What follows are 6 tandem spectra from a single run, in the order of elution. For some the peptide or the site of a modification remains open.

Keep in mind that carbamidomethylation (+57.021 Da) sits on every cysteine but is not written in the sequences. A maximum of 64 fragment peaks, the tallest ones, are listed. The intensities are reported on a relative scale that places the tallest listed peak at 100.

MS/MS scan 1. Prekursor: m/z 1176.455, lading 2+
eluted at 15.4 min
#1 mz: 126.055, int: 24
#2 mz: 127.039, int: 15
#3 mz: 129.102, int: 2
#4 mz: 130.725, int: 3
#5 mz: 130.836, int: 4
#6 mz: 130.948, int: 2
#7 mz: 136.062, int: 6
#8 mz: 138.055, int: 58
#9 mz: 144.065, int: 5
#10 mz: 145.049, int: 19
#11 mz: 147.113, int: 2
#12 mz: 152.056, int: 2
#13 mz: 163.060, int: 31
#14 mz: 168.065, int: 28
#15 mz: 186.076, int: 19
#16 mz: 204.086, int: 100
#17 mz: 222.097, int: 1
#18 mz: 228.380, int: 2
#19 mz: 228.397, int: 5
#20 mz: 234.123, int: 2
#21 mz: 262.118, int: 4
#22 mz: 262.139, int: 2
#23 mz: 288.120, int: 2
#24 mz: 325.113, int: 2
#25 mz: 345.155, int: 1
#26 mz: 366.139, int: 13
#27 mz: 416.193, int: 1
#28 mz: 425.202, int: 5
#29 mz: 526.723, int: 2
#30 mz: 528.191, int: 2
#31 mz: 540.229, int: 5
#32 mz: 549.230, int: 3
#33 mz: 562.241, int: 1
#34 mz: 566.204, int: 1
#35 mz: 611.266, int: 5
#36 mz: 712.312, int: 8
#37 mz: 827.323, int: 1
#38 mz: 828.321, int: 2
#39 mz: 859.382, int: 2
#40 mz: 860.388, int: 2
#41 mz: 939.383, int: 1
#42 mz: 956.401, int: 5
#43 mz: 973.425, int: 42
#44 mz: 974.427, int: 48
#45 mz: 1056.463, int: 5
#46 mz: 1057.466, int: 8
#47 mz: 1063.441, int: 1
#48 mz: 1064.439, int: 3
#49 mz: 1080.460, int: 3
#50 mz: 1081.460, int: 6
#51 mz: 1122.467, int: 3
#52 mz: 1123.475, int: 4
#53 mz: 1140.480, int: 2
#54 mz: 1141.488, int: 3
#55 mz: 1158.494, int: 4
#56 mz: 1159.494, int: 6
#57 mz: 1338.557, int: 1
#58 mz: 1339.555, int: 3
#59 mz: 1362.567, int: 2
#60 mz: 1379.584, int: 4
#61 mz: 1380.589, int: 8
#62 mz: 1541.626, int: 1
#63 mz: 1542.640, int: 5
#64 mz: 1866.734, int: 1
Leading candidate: N(+1378.48)FTADYDK
How sure: 90%
Lower-ranked matches: -
PTMs: an N-glycan of composition HexNAc2Hex6 on N1 | Molecular formula: C95H146N12O56 | Matched intensity: 65% | Observed mass: 2350.895 Da
Peak assignments: y1 = 147.113, y2 = 262.139, y3 = 425.202, y4 = 540.229, y5 = 611.266, y6 = 712.312, y7 = 859.382, b2 = 262.118, b5 = 549.230, b7 = 827.323, y1-H2O = 129.102, b3-H2O = 345.155, b4-H2O = 416.193, a2 = 234.123, ox HexNAc fragment = 138.055, ox HexNAc fragment = 144.065, ox HexNAc-2H2O = 168.065, ox HexNAc-H2O = 186.076, ox HexNAc = 204.086, ox HexHexNAc = 366.139, ox Hex2HexNAc = 528.191, Y0 = 973.425, Y2 = 1379.584, Y3 = 1541.626, int. TAD = 288.120, Y0 M+1 = 974.427

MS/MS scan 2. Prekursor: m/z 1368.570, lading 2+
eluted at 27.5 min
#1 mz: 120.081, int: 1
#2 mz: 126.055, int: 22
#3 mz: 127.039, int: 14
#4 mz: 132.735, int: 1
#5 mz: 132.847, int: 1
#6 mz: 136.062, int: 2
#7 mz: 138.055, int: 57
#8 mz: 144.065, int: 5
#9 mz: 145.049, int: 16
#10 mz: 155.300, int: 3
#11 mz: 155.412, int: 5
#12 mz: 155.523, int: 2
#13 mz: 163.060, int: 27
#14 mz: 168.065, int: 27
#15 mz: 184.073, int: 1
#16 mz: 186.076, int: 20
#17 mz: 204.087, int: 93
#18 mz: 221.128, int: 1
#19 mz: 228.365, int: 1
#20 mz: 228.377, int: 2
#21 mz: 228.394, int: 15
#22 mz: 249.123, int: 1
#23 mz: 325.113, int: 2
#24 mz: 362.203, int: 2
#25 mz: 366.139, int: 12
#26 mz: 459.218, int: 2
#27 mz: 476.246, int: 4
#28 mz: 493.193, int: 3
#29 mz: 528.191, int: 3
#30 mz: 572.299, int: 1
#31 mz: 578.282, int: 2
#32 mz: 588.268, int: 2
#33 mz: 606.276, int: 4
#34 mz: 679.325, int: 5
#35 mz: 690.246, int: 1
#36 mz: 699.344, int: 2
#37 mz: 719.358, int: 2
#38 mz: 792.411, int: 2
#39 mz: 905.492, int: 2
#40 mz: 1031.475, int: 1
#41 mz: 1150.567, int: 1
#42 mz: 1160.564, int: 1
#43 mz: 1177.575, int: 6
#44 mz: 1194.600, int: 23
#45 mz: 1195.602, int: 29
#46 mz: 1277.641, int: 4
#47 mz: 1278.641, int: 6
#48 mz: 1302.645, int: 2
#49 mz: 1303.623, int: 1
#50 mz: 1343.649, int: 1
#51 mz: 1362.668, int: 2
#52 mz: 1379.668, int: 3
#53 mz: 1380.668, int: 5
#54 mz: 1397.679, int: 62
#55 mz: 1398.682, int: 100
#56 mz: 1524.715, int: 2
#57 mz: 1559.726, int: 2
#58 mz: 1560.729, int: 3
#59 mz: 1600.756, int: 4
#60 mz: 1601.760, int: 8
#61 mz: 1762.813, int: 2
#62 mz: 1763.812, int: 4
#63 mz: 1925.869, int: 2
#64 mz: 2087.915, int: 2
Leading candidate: FTEDLIN(+1540.53)NTK selected as M+1
How sure: 90%
Lower-ranked matches: -
PTMs: an N-glycan of composition HexNAc2Hex7 on N7 | Molecular formula: C110H179N15O64 | Matched intensity: 74% | Protein: SFRICE_018658 (SFRICE_018658, A0A2H1WDY9) | Residues: 1457-1466 | Observed mass: 2735.125 Da (M+1 peak)
Peak assignments: y3 = 362.203, y4 = 476.246, b2 = 249.123, b4 = 493.193, b5 = 606.276, b6 = 719.358, y4-NH3 = 459.218, y5-NH3 = 572.299, b5-H2O = 588.268, b9-NH3 = 1031.475, a2 = 221.128, a5 = 578.282, ox HexNAc fragment = 138.055, ox HexNAc fragment = 144.065, ox HexNAc-2H2O = 168.065, ox HexNAc-H2O = 186.076, ox HexNAc = 204.087, ox HexHexNAc = 366.139, ox Hex2HexNAc = 528.191, Y1++ = 699.344, Y0 = 1194.600, Y1 = 1397.679, Y2 = 1600.756, Y3 = 1762.813, F immonium = 120.081, Y0 M+1 = 1195.602, Y1 M+1 = 1398.682, Y2 M+1 = 1601.760, Y3 M+1 = 1763.812

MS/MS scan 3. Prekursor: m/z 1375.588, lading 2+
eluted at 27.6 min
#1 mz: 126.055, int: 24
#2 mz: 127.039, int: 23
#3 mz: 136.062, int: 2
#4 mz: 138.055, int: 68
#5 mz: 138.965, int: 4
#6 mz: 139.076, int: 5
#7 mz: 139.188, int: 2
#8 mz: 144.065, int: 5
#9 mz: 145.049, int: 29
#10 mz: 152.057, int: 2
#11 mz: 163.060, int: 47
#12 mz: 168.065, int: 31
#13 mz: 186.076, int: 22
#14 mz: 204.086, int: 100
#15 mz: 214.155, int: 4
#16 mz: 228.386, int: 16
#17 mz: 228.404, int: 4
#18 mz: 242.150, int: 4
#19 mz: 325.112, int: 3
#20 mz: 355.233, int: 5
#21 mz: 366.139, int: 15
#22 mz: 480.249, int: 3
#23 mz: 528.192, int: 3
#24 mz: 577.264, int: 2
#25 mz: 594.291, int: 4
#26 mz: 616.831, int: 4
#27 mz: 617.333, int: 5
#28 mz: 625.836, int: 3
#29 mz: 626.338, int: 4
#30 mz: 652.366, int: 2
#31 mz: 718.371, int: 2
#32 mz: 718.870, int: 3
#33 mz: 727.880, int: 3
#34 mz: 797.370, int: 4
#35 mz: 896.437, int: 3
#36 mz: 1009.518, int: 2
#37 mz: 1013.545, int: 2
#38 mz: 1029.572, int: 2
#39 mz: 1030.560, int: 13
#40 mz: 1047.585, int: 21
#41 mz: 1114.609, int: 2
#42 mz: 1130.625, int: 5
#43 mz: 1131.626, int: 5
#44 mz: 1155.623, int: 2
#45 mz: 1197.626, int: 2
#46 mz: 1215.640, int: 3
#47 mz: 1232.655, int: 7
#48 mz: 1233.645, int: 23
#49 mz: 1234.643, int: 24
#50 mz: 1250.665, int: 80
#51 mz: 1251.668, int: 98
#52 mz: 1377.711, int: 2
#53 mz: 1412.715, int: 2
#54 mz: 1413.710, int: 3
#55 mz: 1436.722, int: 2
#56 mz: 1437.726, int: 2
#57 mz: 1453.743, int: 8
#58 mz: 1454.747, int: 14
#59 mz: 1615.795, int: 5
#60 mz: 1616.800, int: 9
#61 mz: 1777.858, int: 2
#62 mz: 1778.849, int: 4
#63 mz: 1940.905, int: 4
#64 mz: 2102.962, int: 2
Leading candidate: QLLVN(+1702.58)TTMK
How sure: 90%
Lower-ranked matches: -
PTMs: an N-glycan of composition HexNAc2Hex8 on N5 | Molecular formula: C109H188N14O64S | Matched intensity: 61% | Observed mass: 2749.161 Da
Peak assignments: y4 = 480.249, y5 = 594.291, b2 = 242.150, b3 = 355.233, y5-NH3 = 577.264, b6-NH3 = 652.366, a2 = 214.155, ox HexNAc fragment = 138.055, ox HexNAc fragment = 144.065, ox HexNAc-2H2O = 168.065, ox HexNAc-H2O = 186.076, ox HexNAc = 204.086, ox HexHexNAc = 366.139, ox Hex2HexNAc = 528.192, Y1++ = 625.836, Y0 = 1047.585, Y1 = 1250.665, Y2 = 1453.743, Y3 = 1615.795, Y4 = 1777.858, Y1++ M+1 = 626.338, Y1 M+1 = 1251.668, Y3 M+1 = 1616.800

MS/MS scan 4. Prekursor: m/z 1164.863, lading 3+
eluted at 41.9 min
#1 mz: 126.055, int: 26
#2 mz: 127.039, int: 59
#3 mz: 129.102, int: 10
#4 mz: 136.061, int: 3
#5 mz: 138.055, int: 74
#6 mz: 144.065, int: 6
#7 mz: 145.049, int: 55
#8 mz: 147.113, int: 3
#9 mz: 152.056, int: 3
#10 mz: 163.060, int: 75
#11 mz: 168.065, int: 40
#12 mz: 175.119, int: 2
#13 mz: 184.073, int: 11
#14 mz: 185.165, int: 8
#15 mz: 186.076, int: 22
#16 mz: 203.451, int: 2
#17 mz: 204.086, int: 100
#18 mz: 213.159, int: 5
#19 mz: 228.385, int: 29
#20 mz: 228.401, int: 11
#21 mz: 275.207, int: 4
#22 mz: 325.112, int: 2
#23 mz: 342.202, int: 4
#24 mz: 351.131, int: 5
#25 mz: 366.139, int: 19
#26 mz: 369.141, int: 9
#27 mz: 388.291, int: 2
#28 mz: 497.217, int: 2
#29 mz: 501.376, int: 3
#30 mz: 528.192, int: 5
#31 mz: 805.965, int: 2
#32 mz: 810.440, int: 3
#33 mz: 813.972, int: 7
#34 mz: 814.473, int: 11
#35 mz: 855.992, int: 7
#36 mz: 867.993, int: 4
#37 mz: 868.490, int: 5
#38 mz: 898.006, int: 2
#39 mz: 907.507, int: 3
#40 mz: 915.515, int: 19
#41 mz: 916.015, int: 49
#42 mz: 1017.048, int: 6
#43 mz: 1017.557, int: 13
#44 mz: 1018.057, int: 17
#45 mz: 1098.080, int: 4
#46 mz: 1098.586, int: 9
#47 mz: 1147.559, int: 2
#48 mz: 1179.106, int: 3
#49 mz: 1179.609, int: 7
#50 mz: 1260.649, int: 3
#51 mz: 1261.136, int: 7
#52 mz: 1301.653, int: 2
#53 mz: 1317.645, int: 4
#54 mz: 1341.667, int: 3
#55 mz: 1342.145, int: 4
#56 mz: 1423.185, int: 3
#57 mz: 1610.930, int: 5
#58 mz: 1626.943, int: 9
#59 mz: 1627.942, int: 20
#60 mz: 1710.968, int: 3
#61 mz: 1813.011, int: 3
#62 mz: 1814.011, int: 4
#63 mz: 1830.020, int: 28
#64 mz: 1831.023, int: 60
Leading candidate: VIELDN(+1864.63)NTNILLKK selected as M+1
How sure: 90%
Lower-ranked matches: -
PTMs: an N-glycan of composition HexNAc2Hex9 on N6 | Molecular formula: C142H243N21O78 | Matched intensity: 61% | Protein: SFRICE_018658 (SFRICE_018658, A0A2H1WDY9) | Residues: 1755-1768 | Observed mass: 3491.567 Da (M+1 peak)
Peak assignments: y1 = 147.113, y2 = 275.207, y3 = 388.291, y4 = 501.376, b2 = 213.159, b3 = 342.202, y1-H2O = 129.102, a2 = 185.165, ox HexNAc fragment = 138.055, ox HexNAc fragment = 144.065, ox HexNAc-2H2O = 168.065, ox HexNAc-H2O = 186.076, ox HexNAc = 204.086, ox HexHexNAc = 366.139, ox Hex2HexNAc = 528.192, Y0++ = 813.972, Y1++ = 915.515, Y2++ = 1017.048, Y3++ = 1098.080, Y4++ = 1179.106, Y0 = 1626.943, Y1 = 1830.020, Y0++ M+1 = 814.473, Y1++ M+1 = 916.015, Y2++ M+1 = 1017.557, Y2++ M+2 = 1018.057, Y3++ M+1 = 1098.586, Y4++ M+1 = 1179.609, Y0 M+1 = 1627.942, Y1 M+1 = 1831.023

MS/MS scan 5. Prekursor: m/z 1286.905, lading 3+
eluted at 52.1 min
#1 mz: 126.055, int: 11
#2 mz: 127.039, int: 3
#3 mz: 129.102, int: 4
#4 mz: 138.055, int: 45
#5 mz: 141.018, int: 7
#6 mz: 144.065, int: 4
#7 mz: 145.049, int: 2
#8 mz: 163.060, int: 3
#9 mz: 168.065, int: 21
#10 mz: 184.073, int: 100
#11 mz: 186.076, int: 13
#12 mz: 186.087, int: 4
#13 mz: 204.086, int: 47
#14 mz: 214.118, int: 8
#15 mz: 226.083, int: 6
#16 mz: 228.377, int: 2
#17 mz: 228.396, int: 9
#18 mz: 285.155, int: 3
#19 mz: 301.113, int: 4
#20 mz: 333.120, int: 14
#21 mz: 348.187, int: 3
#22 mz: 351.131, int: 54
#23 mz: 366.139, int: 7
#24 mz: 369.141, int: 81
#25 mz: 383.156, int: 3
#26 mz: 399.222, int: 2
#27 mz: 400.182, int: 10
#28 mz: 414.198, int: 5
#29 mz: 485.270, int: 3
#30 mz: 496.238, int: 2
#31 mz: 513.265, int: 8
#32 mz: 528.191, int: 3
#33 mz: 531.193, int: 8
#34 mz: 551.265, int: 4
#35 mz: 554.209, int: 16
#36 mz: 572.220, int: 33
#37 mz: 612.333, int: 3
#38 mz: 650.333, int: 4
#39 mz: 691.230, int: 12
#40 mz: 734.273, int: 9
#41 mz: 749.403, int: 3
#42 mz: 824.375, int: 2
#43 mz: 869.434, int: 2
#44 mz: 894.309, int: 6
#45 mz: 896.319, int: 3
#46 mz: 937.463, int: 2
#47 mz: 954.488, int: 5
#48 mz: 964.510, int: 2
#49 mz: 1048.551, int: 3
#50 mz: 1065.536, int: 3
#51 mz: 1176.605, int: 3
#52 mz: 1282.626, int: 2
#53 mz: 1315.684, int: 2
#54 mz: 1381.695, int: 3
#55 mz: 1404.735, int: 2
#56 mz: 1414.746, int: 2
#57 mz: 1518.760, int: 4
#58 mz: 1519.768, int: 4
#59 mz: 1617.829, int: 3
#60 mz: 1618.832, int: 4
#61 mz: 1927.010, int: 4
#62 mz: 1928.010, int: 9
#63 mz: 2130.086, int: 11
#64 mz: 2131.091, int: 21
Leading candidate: VNADIVDNLQAEVVVSNK with an N-glycan of about 1931 Da, composition not settled, taking the precursor as the M+1 isotope peak
How sure: 90%
Lower-ranked matches: -
Observed mass: 3857.693 Da
Peak assignments: y3 = 348.187, y12 = 1315.684, y13 = 1414.746, b2 = 214.118, b3 = 285.155, b4 = 400.182, b5 = 513.265, b6 = 612.333, b9 = 954.488, b12 = 1282.626, b13 = 1381.695, y1-H2O = 129.102, b4-NH3 = 383.156, b5-NH3 = 496.238, b8-NH3 = 824.375, b9-NH3 = 937.463, a5 = 485.270, ox HexNAc fragment = 138.055, ox HexNAc fragment = 144.065, ox HexNAc-2H2O = 168.065, ox HexNAc-H2O = 186.076, ox HexNAc = 204.086, ox HexHexNAc = 366.139, ox Hex2HexNAc = 528.191, Y0 = 1927.010, Y1 = 2130.086, int. NAD = 301.113, int. ADIV = 399.222, int. NADI = 414.198, Y0 M+1 = 1928.010, Y1 M+1 = 2131.091

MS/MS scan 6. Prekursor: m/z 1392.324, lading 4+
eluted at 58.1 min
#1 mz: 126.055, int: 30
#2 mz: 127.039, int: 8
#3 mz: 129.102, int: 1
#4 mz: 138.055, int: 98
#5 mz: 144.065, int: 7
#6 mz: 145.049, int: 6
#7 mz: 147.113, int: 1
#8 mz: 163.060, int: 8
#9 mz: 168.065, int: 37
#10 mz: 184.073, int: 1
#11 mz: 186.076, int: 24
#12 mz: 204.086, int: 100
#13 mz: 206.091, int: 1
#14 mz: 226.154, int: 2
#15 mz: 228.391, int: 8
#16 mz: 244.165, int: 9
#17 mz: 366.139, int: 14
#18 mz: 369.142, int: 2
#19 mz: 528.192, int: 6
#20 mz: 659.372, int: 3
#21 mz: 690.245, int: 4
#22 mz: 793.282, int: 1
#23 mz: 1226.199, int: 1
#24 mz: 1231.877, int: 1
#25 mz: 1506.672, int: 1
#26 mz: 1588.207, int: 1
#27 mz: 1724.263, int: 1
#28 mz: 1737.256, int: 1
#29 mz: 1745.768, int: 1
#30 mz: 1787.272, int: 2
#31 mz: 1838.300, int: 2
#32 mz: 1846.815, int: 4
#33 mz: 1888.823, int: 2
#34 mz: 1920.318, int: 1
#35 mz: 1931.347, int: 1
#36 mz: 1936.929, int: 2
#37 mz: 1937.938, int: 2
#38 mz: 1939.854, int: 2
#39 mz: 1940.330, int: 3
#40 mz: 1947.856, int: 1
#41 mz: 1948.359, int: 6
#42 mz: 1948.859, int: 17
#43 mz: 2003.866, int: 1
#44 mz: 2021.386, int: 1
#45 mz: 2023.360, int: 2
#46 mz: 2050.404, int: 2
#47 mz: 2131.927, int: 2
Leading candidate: no confident match
Observed mass: 5565.267 Da

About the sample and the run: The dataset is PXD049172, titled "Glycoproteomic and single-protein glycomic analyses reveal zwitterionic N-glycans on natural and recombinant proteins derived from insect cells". Species in the dataset: Spodoptera frugiperda and Trichoplusia ni. Recorded for this sample: strain: Sf9; material: whole cell lysate; medium: IPL-41 medium without additives; time: 4 days; extract: tryptic glycopeptides, IP-HILIC enriched; fraction: IP-HILIC fraction 35. Protease for the digest: trypsin. Acquisition was done on Orbitrap Exploris 480.